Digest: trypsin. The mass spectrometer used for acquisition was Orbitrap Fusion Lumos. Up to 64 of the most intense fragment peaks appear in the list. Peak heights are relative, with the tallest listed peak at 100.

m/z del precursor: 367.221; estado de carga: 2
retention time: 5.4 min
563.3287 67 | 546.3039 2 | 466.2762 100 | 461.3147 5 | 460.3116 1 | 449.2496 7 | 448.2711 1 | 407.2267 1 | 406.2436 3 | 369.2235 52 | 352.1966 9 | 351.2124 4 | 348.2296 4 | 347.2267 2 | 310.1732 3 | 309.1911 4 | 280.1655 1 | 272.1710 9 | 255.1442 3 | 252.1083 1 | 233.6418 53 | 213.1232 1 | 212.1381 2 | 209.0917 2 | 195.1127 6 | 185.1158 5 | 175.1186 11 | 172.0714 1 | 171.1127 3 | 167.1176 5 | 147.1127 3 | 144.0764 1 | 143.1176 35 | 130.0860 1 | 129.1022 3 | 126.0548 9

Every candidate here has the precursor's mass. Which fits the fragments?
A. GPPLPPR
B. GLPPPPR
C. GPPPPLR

Answer: B, GLPPPPR. A count of matched b and y ions gives 3 for A, 7 for B and 1 for C.

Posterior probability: 85%
Competing matches: GIPPPPR, probability 10%
What each peak is, assuming the first: {"466.2762": "y4", "563.3287": "y5", "233.6418": "y4^2", "369.2235": "y3", "143.1176": "a2", "175.1186": "y1", "352.1966": "y3-17", "272.1710": "y2", "449.2496": "y4-17", "195.1127": "internal PP", "167.1176": "internal PP-28", "351.2124": "y3-18", "171.1127": "b2", "255.1442": "y2-17", "546.3039": "y5-17"}